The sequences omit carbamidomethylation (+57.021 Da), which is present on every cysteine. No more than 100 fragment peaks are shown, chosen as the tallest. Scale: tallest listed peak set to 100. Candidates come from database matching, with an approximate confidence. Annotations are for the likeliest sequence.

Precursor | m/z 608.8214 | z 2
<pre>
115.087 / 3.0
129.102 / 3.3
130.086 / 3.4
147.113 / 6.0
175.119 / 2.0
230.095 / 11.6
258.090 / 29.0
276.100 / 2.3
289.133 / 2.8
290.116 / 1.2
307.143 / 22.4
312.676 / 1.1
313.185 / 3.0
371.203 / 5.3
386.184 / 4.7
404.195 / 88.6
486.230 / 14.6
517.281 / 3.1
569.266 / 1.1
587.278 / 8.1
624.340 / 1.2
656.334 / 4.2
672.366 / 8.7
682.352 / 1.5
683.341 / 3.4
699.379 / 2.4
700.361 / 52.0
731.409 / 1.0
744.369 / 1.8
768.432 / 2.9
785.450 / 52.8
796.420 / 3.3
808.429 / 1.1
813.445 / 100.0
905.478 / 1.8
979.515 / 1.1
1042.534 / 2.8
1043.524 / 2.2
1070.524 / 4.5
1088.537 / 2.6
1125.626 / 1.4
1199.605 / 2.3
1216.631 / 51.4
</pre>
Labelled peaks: {"y1 +K": 147.113, "y2 +C": 307.143, "y3 +P": 404.195, "y4 +I": 517.281, "y6 +TL": 731.409, "b3 +RVD": 371.203, "b4 +D": 486.230, "b5 +T": 587.278, "b6 +L": 700.361, "b7 +I": 813.445, "b9 +PC": 1070.524, "y1-H2O": 129.102, "y1-NH3": 130.086, "y2-H2O": 289.133, "y2-NH3": 290.116, "y3-H2O": 386.184, "b5-H2O": 569.266, "b6-H2O": 682.352, "b6-NH3": 683.341, "b7-NH3": 796.420, "a6": 672.366, "a7": 785.450, "a9": 1042.534, "p": 1216.631, "internal-PC-CO": 230.095, "internal-PC": 258.090}
Proposed sequence: RVDDTLIPCK (almost certain)
PTMs: only the fixed ones
Chemical formula: C51H89N15O17S
Error: +0.1 ppm
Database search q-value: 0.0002
Order not fixed by the main ion series: R1-D3

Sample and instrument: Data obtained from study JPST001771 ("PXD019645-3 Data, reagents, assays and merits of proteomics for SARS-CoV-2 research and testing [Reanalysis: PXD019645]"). Sample details: material: cells. The protein sample was treated with trypsin for digestion. Source instrument: Orbitrap Fusion Lumos.